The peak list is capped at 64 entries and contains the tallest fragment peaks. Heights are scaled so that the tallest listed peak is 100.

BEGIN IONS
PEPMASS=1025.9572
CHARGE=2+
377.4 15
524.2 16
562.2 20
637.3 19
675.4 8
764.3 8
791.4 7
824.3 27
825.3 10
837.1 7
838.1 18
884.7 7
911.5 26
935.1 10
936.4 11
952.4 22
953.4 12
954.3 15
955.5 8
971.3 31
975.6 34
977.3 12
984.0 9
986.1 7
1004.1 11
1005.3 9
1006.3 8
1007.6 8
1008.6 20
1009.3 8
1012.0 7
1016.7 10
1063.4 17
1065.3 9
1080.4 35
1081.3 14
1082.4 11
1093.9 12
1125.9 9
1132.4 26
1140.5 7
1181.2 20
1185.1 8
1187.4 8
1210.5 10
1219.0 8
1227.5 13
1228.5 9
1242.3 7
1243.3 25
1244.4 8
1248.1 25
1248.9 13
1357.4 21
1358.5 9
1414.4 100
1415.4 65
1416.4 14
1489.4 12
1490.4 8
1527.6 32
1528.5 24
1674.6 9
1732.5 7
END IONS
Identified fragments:
524.2,b4
562.2,y5
637.3,b5
675.4,y6
764.3,y13(2+)
791.4,b7-NH3
824.3,y7
825.3,y7 iso1
838.1,y14(2+)
911.5,y15(2+)
952.4,y8
954.3,b8-NH3
971.3,b8
1016.7,precursor-H2O(2+)
1063.4,y9-NH3
1080.4,y9
1081.3,y9 iso1
1210.5,b10-NH3
1227.5,b10
1228.5,b10 iso1
1357.4,y11
1414.4,y12
1415.4,y12 iso1
1527.6,y13
1528.5,y13 iso1
1674.6,y14
1732.5,b14
Best candidate: NDFFIGNYQQC[Methylthio]INEATK
Estimated probability: 99%
Modifications: methylthio (MMTS) blocking on C11 | Elemental formula: C89H131N23O29S2 | Monoisotopic mass: 2049.8924 Da | Mass error: +3.6 ppm | Bonds covered: 11 of 16 | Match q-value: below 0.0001 | Protein: Coatomer subunit epsilon (BEMITA_LOCUS7579, A0A9P0F3X6) | Measured neutral mass: 2049.900 Da

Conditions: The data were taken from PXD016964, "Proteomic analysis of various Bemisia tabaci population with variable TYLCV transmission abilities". In terms of species, the sample is from Bemisia tabaci. Conditions of this sample: material: whole adult insects; medium: cotton seedlings. The digest was prepared with trypsin. MS used: LTQ Orbitrap Velos. Low-resolution MS/MS; allow 0.5 m/z on fragment masses.